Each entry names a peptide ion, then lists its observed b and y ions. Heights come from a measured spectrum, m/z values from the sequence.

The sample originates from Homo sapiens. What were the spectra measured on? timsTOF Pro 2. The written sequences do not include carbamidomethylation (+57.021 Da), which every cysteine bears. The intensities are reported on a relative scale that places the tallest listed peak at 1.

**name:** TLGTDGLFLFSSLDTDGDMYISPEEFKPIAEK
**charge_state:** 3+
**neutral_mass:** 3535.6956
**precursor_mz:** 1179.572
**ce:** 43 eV
m/e	I(rel)	ion
488.235	0.577	b5
594.319	0.115	y10^2
637.835	0.250	y11^2
658.341	0.106	b7
694.377	0.250	y12^2
775.909	0.683	y13^2
805.409	0.250	b8
918.493	0.269	b9
1035.490	0.635	y18^2
1065.562	0.125	b10
1149.546	0.212	y20^2
1187.631	0.269	y10
1193.062	0.577	y21^2
1236.578	0.394	y22^2
1310.112	1.000	y23^2
1366.654	0.385	y24^2
1440.188	0.240	y25^2
1467.737	0.096	b14
1661.789	0.125	y30^2
//

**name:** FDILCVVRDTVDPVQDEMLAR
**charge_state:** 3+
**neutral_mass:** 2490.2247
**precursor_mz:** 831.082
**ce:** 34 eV
m/e	I(rel)	ion
263.103	0.786	b2
376.187	0.367	b3
489.271	0.531	b4
490.281	0.245	y4
502.273	0.663	b8^2
529.769	1.000	y9^2
559.787	0.337	b9^2
587.282	0.275	y10^2
610.311	0.102	b10^2
619.323	0.235	y5
649.301	0.122	b5
717.358	0.735	b12^2
734.350	0.479	y6
748.370	0.449	b6
765.885	0.418	b13^2
847.438	0.265	b7
862.409	0.479	y7
921.973	0.490	y16^2
961.477	0.133	y8
1001.988	0.612	y17^2
1058.530	0.510	y9
1172.585	0.224	y20^2
1173.557	0.377	y10
1318.682	0.551	b11
1433.709	0.214	b12
1488.700	0.102	y13
//

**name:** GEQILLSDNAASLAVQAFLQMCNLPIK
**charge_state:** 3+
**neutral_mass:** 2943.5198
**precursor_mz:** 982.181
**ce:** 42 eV
m/e	I(rel)	ion
315.130	0.190	b3
357.250	0.537	y3
428.214	1.000	b4
470.334	0.339	y4
541.298	0.405	b5
654.382	0.182	b6
744.407	0.174	y6
1003.506	0.281	y8
1112.558	0.231	b11
1116.590	0.289	y9
1263.659	0.124	y10
1334.696	0.248	y11
//

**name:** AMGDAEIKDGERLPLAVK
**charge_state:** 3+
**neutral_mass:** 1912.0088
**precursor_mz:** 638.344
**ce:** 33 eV
m/e	I(rel)	ion
491.806	0.359	y9^2
527.355	0.513	y5
549.319	0.603	y10^2
575.213	0.128	b6
613.367	1.000	y11^2
669.909	0.346	y12^2
688.297	0.141	b7
769.949	0.474	y14^2
798.906	0.615	b15^2
827.462	0.859	y15^2
855.973	0.885	y16^2
982.604	0.526	y9
1097.631	0.282	y10
//

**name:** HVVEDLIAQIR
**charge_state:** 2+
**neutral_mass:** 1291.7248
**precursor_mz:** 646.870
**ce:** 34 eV
m/e	I(rel)	ion
237.135	0.820	b2
288.203	0.100	y2
336.203	0.130	b3
465.246	0.460	b4
487.299	0.100	y4
580.273	0.530	b5
600.383	0.120	y5
693.357	1.000	b6
713.467	0.500	y6
806.441	0.700	b7
828.494	0.650	y7
877.478	0.210	b8
957.536	0.490	y8
1056.605	0.910	y9
1155.673	0.240	y10
//

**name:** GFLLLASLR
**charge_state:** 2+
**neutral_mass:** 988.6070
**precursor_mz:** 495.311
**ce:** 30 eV
m/e	I(rel)	ion
205.097	0.134	b2
288.203	0.181	y2
318.181	0.270	b3
375.235	0.362	y3
446.272	0.571	y4
559.356	1.000	y5
672.440	0.613	y6
785.524	0.415	y7
//

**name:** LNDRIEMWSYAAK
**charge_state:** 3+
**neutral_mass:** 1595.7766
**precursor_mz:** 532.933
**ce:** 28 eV
m/e	I(rel)	ion
218.150	0.462	y2
289.187	0.363	y3
428.705	0.337	y7^2
452.250	0.925	y4
539.282	1.000	y5
627.819	0.650	y10^2
685.332	0.337	y11^2
741.389	0.575	b6
742.354	0.675	y12^2
//

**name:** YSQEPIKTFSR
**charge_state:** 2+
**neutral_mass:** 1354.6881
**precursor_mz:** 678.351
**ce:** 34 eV
m/e	I(rel)	ion
379.161	0.468	b3
409.219	0.436	y3
508.204	0.873	b4
510.267	0.840	y4
638.362	0.383	y5
751.446	0.330	y6
848.499	1.000	y7
977.541	0.691	y8
1105.600	0.117	y9
//